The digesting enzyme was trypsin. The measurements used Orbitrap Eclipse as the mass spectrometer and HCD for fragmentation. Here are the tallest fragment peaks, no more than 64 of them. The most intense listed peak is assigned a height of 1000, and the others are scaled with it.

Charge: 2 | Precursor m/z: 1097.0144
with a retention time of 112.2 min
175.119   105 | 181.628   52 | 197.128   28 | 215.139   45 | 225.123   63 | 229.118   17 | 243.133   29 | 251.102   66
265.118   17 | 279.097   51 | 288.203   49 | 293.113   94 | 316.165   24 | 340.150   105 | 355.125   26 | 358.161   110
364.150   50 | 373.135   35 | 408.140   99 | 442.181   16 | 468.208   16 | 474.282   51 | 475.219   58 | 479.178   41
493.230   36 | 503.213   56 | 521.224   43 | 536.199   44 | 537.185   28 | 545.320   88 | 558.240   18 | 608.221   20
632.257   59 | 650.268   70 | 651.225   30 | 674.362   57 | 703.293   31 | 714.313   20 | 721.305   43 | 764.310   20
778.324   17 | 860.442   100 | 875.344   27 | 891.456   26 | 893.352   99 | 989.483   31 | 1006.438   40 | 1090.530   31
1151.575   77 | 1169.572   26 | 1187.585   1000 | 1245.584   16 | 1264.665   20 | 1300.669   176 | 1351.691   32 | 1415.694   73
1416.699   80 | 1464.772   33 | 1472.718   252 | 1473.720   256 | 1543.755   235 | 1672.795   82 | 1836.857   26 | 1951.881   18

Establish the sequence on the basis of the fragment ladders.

Precursor: m/z 1097.0144; charge: 2+; neutral mass: 2192.014 Da.

y ladder (C-terminus first), start = water + proton (19.018):
y1 175.119: +156.101 = R
y2 288.203: +113.084 = L/I
y3 474.282: +186.079 = W
y4 545.320: +71.038 = A
y5 674.362: +129.042 = E
y6 860.442: +186.080 = W
y7 989.483: +129.041 = E
y8 1090.530: +101.047 = T
y9 1187.585: +97.055 = P
y10 1300.669: +113.084 = L/I
y11 1415.694: +115.025 = D
y12 1472.718: +57.024 = G
y13 1543.755: +71.037 = A
y14 1672.795: +129.040 = E
The gap from the last y ion to the whole peptide (MH+) is 520.23, which corresponds to an unread stretch

b series read N-terminus first; origin at a proton (1.007):
b2 243.133: +242.126 = a gap that fits E + L/I, or K + N (order open)
b3 358.161: +115.028 = D
b4 521.224: +163.063 = Y
b5 650.268: +129.044 = E
b6 721.305: +71.037 = A
b7 778.324: +57.019 = G
b8 893.352: +115.028 = D
b9 1006.438: +113.086 = L/I

Sequence with mass gaps: [242.126 Da]DYEAGDLPTEWEAWLR. I and L are not distinguished.

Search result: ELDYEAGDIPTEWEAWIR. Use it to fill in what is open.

EL accounts for the 242.126 gap (calc. 242.127).
The peptide's calculated mass is 2192.006 Da.

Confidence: 0.99
Peak identities: y9 (1187.585); y12 13C (1473.720); y12 (1472.718); y13 (1543.755); y10 (1300.669); b3 (358.161); b3-H2O (340.150); y1 (175.119); y6 (860.442); internal DYE (408.140); b8 (893.352); internal YE (293.113); y4 (545.320); y14 (1672.795); y11 13C (1416.699); y11 (1415.694); b5 (650.268); internal DY-CO (251.102); b2-H2O (225.123); b5-H2O (632.257); y5 (674.362); b4-H2O (503.213); internal DY (279.097); y3 (474.282); internal YEA (364.150); y2 (288.203); a2 (215.139); b6 (721.305); b4 (521.224); internal DYEA (479.178); b9 (1006.438); a4 (493.230); internal EAGD (373.135); b6-H2O (703.293); y7 (989.483); y8 (1090.530); b2 (243.133); b8-H2O (875.344); y9-H2O (1169.572); internal PTEWEA (714.313); internal YE-CO (265.118); b7 (778.324)
Likely interfering peptide: VEPFASVISLPYPFASEVNK, charge 2, m/z 1097.58; its peaks: b2 (229.118); y8 (891.456); y10 (1151.575); y11 (1264.665); y12 (1351.691); y13 (1464.772)